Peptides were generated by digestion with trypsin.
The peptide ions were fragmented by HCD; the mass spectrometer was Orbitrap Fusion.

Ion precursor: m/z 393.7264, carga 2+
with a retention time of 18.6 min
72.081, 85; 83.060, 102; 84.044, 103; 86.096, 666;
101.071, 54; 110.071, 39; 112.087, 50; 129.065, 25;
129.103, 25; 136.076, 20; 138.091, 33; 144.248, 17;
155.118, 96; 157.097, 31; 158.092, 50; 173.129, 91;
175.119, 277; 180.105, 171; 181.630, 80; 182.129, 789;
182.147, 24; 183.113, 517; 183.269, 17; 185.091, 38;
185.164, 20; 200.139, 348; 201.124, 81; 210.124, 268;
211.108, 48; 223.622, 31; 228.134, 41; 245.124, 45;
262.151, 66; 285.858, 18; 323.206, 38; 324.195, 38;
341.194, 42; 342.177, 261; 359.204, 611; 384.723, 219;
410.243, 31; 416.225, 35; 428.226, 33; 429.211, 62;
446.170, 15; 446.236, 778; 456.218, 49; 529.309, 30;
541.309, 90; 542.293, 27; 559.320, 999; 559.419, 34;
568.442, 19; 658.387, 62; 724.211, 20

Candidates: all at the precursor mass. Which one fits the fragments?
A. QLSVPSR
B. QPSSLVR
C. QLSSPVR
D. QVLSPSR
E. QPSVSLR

Choice D, QVLSPSR. The b and y ions that match come to 4 for A, 2 for B, 2 for C, 8 for D and 2 for E.

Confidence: 0.99
Annotated peaks: 175.119 (y1) | 262.151 (y2) | 359.204 (y3) | 446.236 (y4) | 223.622 (y4^2) | 559.320 (y5) | 658.387 (y6) | 228.134 (b2) | 158.092 (y1-NH3) | 245.124 (y2-NH3) | 341.194 (y3-H2O) | 342.177 (y3-NH3) | 428.226 (y4-H2O) | 429.211 (y4-NH3) | 541.309 (y5-H2O) | 542.293 (y5-NH3) | 210.124 (b2-H2O) | 211.108 (b2-NH3) | 323.206 (b3-H2O) | 324.195 (b3-NH3) | 410.243 (b4-H2O) | 101.071 (a1) | 200.139 (a2) | 384.723 (parent-H2O^2) | 157.097 (int(SP-CO)) | 173.129 (int(LS-CO)) | 183.113 (int(LS-H2O)) | 185.091 (int(SP)) | 201.124 (int(LS)) | 72.081 (immonium V) | 84.044 (immonium Q-NH3) | 86.096 (immonium L/I) | 112.087 (immonium R-NH3)